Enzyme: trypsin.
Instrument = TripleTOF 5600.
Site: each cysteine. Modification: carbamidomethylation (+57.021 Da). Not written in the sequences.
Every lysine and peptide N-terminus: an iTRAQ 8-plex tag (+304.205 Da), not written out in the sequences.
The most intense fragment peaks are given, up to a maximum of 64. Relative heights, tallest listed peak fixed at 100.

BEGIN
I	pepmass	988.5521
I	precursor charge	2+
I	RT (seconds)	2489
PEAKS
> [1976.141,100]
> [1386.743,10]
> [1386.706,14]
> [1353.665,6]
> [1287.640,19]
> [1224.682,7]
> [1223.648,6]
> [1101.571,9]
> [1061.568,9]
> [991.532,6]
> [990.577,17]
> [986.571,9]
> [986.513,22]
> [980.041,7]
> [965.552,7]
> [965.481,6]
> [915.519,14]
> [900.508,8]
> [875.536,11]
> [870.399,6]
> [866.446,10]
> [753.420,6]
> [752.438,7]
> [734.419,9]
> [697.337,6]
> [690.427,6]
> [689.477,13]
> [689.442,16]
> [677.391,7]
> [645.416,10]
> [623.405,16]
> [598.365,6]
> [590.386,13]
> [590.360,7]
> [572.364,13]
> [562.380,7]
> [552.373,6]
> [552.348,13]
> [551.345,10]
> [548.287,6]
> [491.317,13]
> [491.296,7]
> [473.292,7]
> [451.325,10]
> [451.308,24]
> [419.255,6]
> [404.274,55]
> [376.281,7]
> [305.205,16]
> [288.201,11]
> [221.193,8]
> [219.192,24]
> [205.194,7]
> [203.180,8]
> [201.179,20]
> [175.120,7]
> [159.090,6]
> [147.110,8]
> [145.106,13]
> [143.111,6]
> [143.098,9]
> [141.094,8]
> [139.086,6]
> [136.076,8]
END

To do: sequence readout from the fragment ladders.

Given a precursor m/z of 988.5521 and a charge of 2+, the neutral mass equals 1975.090 Da.

The y ions, taken from the C-terminus, build up from water plus a proton (19.018):
y1 451.325: +432.307 = K(+304.21)
y2 552.373: +101.048 = T
y3 623.405: +71.032 = A
y4 752.438: +129.033 = E
y5 915.519: +163.081 = Y
y7 1101.571: +186.052 = perhaps A + D, or E + G (order unknown)
y8 1287.640: +186.069 = W
y9 1386.706: +99.066 = V
From the last y ion to the whole peptide (MH+): 589.39 = a gap (residues unknown)

From the N-terminus, the b series, with one proton (1.007) as its origin:
b1 404.274: +403.267 = V with the terminal +304.21
b2 491.317: +87.043 = S
b3 590.386: +99.069 = V
b4 689.442: +99.056 = V
b5 875.536: +186.094 = W

These singly charged ions give only part of the sequence: VSVVW<186.052>YEATK.

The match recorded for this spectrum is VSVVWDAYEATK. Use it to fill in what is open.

DA weighs 186.064, for the gap of 186.052.
Calculated mass 1975.088 Da; observed 1975.090 Da.

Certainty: almost certain
Fragment annotation:
- 136.076: imm Y
- 159.090: imm W
- 376.281: a1
- 404.274: b1
- 451.325: y1
- 491.317: b2
- 552.373: y2
- 562.380: a3
- 572.364: b3-H2O
- 590.386: b3
- 623.405: y3
- 689.442: b4
- 752.438: y4
- 875.536: b5
- 915.519: y5
- 980.041: precursor-NH3++
- 1101.571: y7
- 1287.640: y8
- 1386.706: y9